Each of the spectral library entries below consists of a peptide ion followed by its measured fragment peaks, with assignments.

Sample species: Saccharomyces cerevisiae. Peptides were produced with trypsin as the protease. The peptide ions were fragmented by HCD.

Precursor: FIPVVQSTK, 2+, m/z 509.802
mass = 101.071 ab = 7 label = imm(Q)
mass = 102.056 ab = 7
mass = 110.072 ab = 13
mass = 120.081 ab = 100 label = imm(F)
mass = 129.103 ab = 14 label = y1-H2O
mass = 130.088 ab = 8 label = y1-NH3
mass = 136.076 ab = 35
mass = 143.118 ab = 5
mass = 147.114 ab = 11 label = y1
mass = 165.103 ab = 8
mass = 169.134 ab = 35 label = int. PV-CO
mass = 175.120 ab = 8
mass = 197.129 ab = 15 label = int. PV
mass = 215.140 ab = 38
mass = 228.135 ab = 4 label = int. VQ
mass = 233.166 ab = 68 label = a2
mass = 233.194 ab = 6
mass = 243.135 ab = 33
mass = 248.163 ab = 10 label = y2
mass = 261.162 ab = 5 label = b2
mass = 296.201 ab = 5 label = int. PVV
mass = 335.195 ab = 8 label = y3
mass = 379.725 ab = 59 label = y7 2+
mass = 424.259 ab = 8 label = int. PVVQ
mass = 446.229 ab = 7 label = y4-NH3
mass = 463.254 ab = 13 label = y4
mass = 505.301 ab = 5
mass = 562.320 ab = 50 label = y5
mass = 592.332 ab = 14
mass = 626.292 ab = 10
mass = 630.364 ab = 7
mass = 661.392 ab = 24 label = y6
mass = 663.365 ab = 25
mass = 673.302 ab = 5
mass = 681.815 ab = 5
mass = 682.310 ab = 5
mass = 690.818 ab = 5
mass = 758.446 ab = 64 label = y7
mass = 776.455 ab = 35
mass = 905.496 ab = 13
Probability correct: 0.99